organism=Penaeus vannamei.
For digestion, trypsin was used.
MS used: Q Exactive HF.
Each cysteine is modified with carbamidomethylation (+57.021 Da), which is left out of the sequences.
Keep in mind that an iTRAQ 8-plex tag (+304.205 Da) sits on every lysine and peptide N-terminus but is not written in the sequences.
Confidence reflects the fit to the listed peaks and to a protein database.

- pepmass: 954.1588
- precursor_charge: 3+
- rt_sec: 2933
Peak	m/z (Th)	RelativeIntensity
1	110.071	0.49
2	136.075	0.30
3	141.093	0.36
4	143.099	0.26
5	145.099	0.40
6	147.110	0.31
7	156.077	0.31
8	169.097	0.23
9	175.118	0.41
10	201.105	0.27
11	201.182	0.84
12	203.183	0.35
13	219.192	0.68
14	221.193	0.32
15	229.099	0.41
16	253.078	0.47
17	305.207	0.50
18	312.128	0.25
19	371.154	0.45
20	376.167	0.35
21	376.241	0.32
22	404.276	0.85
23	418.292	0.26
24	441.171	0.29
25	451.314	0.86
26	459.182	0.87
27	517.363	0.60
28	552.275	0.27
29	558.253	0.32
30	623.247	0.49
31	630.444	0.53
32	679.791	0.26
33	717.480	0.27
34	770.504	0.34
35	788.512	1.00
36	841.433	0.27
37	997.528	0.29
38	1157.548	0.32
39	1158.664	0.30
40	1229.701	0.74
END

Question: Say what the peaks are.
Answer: 371.154 [int. PSAD] | 376.167 [int. PMF] | 404.276 [b1] | 451.314 [y1] | 517.363 [b2] | 630.444 [b3] | 717.480 [b4] | 770.504 [b5-18] | 788.512 [b5] | 841.433 [y4] | 997.528 [y6] | 1157.548 [y7] | 1158.664 [b9] | 1229.701 [b10]

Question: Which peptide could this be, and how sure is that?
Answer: {"VIISAPSADAPMFVCGVNM(+15.99)EK": "fairly high, 90%"}

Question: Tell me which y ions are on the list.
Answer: y1, y4, y6 and y7.